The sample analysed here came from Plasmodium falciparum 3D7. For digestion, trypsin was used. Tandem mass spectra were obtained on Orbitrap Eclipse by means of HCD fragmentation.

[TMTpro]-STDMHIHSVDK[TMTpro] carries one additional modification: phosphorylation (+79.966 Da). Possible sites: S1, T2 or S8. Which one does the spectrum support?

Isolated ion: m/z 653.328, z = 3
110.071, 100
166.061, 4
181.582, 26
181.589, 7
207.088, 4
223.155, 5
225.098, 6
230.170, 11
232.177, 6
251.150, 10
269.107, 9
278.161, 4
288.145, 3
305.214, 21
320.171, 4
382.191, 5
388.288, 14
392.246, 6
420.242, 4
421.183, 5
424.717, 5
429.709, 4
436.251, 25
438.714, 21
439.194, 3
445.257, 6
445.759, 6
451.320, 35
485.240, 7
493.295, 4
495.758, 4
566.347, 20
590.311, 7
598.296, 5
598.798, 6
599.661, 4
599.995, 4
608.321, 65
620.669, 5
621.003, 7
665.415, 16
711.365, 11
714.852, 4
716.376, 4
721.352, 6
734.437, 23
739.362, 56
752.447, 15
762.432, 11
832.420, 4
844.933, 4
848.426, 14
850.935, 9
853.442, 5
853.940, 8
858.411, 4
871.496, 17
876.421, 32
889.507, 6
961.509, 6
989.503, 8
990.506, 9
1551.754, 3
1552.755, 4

Modification site S8, peptide [TMTpro]-STDMHIHS[Phospho]VDK[TMTpro]. Compatible with b3 at 608.321, b4 at 739.362 and b5 at 876.421: S8. Not compatible: T2. A modification at S8 accounts for b3 at 608.321, b4 at 739.362 and b5 at 876.421, whereas one at S1 does not.

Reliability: firm, 99%
Identified fragments: 451.320 = y1, 566.347 = y2, 665.415 = y3, 832.420 = y4, 485.240 = y5²⁺, 392.246 = b1, 493.295 = b2, 608.321 = b3, 739.362 = b4, 876.421 = b5, 438.714 = b5²⁺, 989.503 = b6, 734.437 = y4-H3PO4, 871.496 = y5-H3PO4, 436.251 = y5-H3PO4²⁺, 590.311 = b3-H2O, 721.352 = b4-H2O, 858.411 = b5-H2O, 429.709 = b5-H2O²⁺, 598.296 = b8-H3PO4²⁺, 711.365 = a4, 848.426 = a5, 961.509 = a6, 620.669 = precursor-H3PO4³⁺, 223.155 = internal HI-CO, 251.150 = internal HI, 269.107 = internal MH, 382.191 = internal MHI, 110.071 = immonium H, 305.214 = cleaved tag, 598.798 = b8-H3PO4²⁺ iso1, 621.003 = precursor-H3PO4³⁺ iso1, 990.506 = b6 iso1